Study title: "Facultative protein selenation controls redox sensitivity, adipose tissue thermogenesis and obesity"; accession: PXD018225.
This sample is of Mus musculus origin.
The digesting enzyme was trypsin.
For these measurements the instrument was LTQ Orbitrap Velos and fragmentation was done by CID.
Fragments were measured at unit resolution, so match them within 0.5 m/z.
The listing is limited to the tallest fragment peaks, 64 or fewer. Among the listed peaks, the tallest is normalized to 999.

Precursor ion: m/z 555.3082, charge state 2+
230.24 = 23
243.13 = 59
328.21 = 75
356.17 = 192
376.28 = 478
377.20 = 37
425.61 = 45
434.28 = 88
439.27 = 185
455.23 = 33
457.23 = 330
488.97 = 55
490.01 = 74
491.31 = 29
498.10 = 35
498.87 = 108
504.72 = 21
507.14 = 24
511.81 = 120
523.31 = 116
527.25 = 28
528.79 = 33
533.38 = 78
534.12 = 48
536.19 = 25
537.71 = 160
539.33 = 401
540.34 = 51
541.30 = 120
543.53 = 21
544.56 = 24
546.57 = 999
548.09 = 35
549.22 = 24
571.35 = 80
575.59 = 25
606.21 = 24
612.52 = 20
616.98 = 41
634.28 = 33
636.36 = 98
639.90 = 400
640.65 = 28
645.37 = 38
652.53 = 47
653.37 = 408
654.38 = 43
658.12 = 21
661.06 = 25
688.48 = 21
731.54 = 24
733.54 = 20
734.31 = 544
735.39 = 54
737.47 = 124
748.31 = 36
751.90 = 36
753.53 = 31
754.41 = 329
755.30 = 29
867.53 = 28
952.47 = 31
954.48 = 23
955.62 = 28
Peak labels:
- p-H2O^2, 546.57
- b(6), 734.31
- y(1), 376.28
- y(3), 653.37
- y(2), 539.33
- b(4), 457.23
- y(4), 754.41
- b(3), 356.17
- b(4)-H2O, 439.27
- y(4)-NH3, 737.47
- y(6)^2, 498.87
- y(3)-NH3, 636.36
- y(5)^2, 434.28
- b(5), 571.35
- a(3), 328.21
- b(2), 243.13
- b(6) iso1, 735.39
- y(2) iso1, 540.34
- y(3) iso1, 654.38
- y(1) iso1, 377.20
- y(4) iso1, 755.30
- y(5), 867.53
Call: [+42.0106]-AEITNYK[+229.1629]
Match confidence: likely, 70%
Competing matches: [+42.0106]-AELTNYK[+229.1629] [long shot, 30%]
Observed mass: 1108.602 Da